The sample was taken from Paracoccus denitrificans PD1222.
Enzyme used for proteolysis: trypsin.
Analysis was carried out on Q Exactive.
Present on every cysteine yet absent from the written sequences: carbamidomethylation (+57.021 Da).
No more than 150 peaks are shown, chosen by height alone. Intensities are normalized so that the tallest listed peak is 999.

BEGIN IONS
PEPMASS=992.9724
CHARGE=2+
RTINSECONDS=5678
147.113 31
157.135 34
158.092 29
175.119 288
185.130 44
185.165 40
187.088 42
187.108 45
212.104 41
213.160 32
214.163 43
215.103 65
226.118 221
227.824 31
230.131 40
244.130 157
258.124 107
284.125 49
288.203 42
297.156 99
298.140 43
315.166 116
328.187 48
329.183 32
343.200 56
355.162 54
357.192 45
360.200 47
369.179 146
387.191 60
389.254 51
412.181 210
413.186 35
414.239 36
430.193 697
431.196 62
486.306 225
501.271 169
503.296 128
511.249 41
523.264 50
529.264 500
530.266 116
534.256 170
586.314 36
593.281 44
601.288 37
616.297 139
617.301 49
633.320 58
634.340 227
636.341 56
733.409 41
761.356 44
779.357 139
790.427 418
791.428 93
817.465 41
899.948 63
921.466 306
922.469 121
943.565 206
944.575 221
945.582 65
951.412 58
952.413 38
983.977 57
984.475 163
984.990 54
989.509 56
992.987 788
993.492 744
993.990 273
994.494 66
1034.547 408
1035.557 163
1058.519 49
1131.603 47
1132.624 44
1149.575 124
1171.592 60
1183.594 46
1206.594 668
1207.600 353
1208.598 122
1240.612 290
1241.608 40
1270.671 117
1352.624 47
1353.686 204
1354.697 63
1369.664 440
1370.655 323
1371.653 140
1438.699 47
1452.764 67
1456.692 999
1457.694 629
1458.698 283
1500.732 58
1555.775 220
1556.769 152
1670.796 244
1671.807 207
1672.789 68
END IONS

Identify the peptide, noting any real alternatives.
- ADKDVSYGDLMGVMNTLR | very likely

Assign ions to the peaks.
y1-NH3 (158.092); y1 (175.119); int. VS (187.108); int. DK (244.130); y2 (288.203); b3-H2O (297.156); b3-NH3 (298.140); b3 (315.166); int. NTL (329.183); int. KDV (343.200); y3 (389.254); b4-H2O (412.181); b4-H2O 13C (413.186); b4 (430.193); b4 13C (431.196); a5 (501.271); y4 (503.296); b5-H2O (511.249); b5 (529.264); b5 13C (530.266); b6 (616.297); b6 13C (617.301); y5 (634.340); y6 (733.409); b7-H2O (761.356); b7 (779.357); y7 (790.427); y7 13C (791.428); y16²⁺ (899.948); y8 (921.466); y8 13C (922.469); b9 (951.412); b9 13C (952.413); precursor-H2O²⁺ (983.977); precursor-NH3²⁺ (984.475); y9 (1034.547); y9 13C (1035.557); y10 (1149.575); y11 (1206.594); y11 13C (1207.600); y11 13C2 (1208.598); y12-NH3 (1352.624); y12 (1369.664); y13-H2O (1438.699); y13 (1456.692); y13 13C (1457.694); y13 13C2 (1458.698); y14 (1555.775); y14 13C (1556.769); y15 (1670.796); y15 13C (1671.807)
Looks chimeric with: DVTAFVLGGHGDTMVPLTR, 2+, precursor 993.51. Ions: b2 (215.103); b4 (387.191); y4 (486.306); b5 (534.256); y7 (817.465); y9 (989.509); y11 (1183.594); y12 (1240.612); y14 (1452.764)